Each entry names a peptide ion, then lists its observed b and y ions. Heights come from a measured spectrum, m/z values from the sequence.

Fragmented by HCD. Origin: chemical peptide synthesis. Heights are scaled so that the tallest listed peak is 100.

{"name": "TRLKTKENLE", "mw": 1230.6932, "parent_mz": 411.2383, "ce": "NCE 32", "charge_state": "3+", "mz": [148.06,186.12,258.16,261.14,300.70,364.74,371.24,429.26,486.29,499.34,542.83,600.38,632.33,728.48,733.37,857.52,971.56], "intensity": [100,4,24,8,4,17,14,25,95,30,38,8,4,10,3,9,4], "assignment": ["y1","b3²⁺","b2","y2","b5²⁺","b6²⁺","b3","b7²⁺","b8²⁺","b4","b9²⁺","b5","y5","b6","y6","b7","b8"]}

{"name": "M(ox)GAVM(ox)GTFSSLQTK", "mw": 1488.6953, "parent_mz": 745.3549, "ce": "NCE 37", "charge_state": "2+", "mz": [147.11,205.06,248.16,276.10,375.17,376.22,489.30,522.21,576.34,579.23,607.81,663.37,680.27,810.44,911.48,968.50,1115.54,1214.61,1342.67], "intensity": [9,100,22,82,14,15,13,4,15,1,1,21,1,17,7,35,12,3,1], "assignment": ["y1","b2","y2","b3","b4","y3","y4","b5","y5","b6","y11²⁺","y6","b7","y7","y8","y9","y10","y11","y13"]}

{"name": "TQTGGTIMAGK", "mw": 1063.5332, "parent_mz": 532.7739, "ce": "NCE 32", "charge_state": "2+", "mz": [147.11,204.13,230.11,275.17,331.16,406.21,482.25,519.30,620.34,659.34,677.37,734.39,835.43,963.49], "intensity": [8,20,84,26,8,31,1,9,5,1,11,40,100,1], "assignment": ["y1","y2","b2","y3","b3","y4","y10²⁺","y5","y6","b7","y7","y8","y9","y10"]}

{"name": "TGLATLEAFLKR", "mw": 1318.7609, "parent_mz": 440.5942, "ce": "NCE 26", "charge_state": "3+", "mz": [159.08,175.12,208.65,272.16,282.19,303.21,317.71,343.20,382.23,416.30,438.77,444.25,489.29,524.81,557.33,563.37,581.35,609.86,634.40,686.37,757.41,763.45,876.53,977.58,1048.61], "intensity": [21,4,1,14,2,3,5,5,7,5,17,1,48,100,1,8,40,46,14,1,1,16,6,4,1], "assignment": ["b2","y1","y3²⁺","b3","y4²⁺","y2","y5²⁺","b4","y6²⁺","y3","y7²⁺","b5","y8²⁺","y9²⁺","b6","y4","y10²⁺","y11²⁺","y5","b7","b8","y6","y7","y8","y9"]}

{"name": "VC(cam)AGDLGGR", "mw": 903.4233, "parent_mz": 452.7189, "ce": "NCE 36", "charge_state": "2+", "mz": [175.12,232.14,260.11,289.16,331.14,402.25,403.18,517.27,574.29,645.33,805.36], "intensity": [11,2,17,16,1,89,1,10,57,100,35], "assignment": ["y1","y2","b2","y3","b3","y4","y8²⁺","y5","y6","y7","y8"]}

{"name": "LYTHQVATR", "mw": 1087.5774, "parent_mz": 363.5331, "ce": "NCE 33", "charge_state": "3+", "mz": [174.11,175.12,276.17,277.15,287.67,347.20,356.20,406.72,407.22,446.27,457.74,488.25,574.33,643.32,711.39,812.44], "intensity": [1,19,7,1,1,26,62,17,7,52,1,5,100,1,23,4], "assignment": ["y3²⁺","y1","y2","b2","y5²⁺","y3","y6²⁺","y7²⁺","b7²⁺","y4","b8²⁺","y8²⁺","y5","b5","y6","y7"]}

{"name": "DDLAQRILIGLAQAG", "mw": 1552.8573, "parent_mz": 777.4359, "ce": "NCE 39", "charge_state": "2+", "mz": [147.08,231.06,275.14,344.15,415.18,463.26,548.31,699.34,812.43,925.51,1011.63,1038.59,1095.62,1208.70,1279.74], "intensity": [13,14,7,22,13,6,8,52,29,53,16,26,100,28,22], "assignment": ["y2","b2","y3","b3","b4","b8²⁺","b10²⁺","b6","b7","b8","y10","b9","b10","b11","b12"]}

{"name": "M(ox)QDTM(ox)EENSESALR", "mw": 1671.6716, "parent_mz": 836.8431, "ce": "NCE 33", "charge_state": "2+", "mz": [175.12,276.10,288.20,359.24,391.13,446.27,492.18,575.31,591.26,639.21,641.78,662.35,763.33,776.39,897.30,905.43,1011.34,1034.47,1098.37,1181.51,1282.56,1397.58,1525.64], "intensity": [53,80,24,30,58,71,29,28,5,8,4,58,2,95,5,94,2,100,1,41,40,53,3], "assignment": ["y1","b2","y2","y3","b3","y4","b4","y5","y10²⁺","b5","y11²⁺","y6","y13²⁺","y7","b7","y8","b8","y9","b9","y10","y11","y12","y13"]}